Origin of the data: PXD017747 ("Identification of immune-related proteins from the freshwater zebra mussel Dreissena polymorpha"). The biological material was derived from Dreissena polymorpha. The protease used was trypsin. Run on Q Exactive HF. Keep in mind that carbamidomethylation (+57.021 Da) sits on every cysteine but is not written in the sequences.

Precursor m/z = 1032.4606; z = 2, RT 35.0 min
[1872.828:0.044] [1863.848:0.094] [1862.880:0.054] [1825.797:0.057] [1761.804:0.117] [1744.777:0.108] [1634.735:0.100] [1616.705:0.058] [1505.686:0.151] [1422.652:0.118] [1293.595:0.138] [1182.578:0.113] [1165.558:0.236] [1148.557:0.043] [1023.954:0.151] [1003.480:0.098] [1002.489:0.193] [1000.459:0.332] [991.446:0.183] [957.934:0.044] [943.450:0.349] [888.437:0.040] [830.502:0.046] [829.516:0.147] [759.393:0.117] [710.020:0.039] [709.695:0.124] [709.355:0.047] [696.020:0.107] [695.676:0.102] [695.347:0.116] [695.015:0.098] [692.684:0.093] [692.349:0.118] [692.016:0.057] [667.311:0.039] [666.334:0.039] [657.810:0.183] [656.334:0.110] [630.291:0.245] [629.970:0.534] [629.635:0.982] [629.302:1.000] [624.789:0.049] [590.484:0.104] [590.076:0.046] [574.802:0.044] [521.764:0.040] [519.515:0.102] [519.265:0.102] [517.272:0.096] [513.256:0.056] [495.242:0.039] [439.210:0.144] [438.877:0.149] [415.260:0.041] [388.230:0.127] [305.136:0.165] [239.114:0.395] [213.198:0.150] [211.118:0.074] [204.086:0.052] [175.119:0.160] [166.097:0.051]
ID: HTQQM(ox)EQYNEELENVR [0.99]
Molecular formula: C84H130N26O33S
Monoisotopic mass: 2062.9014 Da
Precursor error: +2.5 ppm
Explained intensity: 27%
Bonds covered: 10 of 15
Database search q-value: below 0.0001
Neutral mass: 2062.907 Da
Order not fixed by the main ion series: H1-T2, Q3-M5, E11-L12, N14-V15
Fragment matches: [(239.114, "b2"), (1000.459, "prec-CH4SO++"), (1165.558, "y9"), (1002.489, "y8"), (175.119, "y1"), (1023.954, "prec-NH3++"), (1505.686, "y12-CH4SO"), (1293.595, "y10"), (388.230, "y3"), (1422.652, "y11"), (1761.804, "y14-CH4SO"), (759.393, "y6"), (517.272, "y4"), (211.118, "a2"), (1825.797, "y14"), (888.437, "y7")]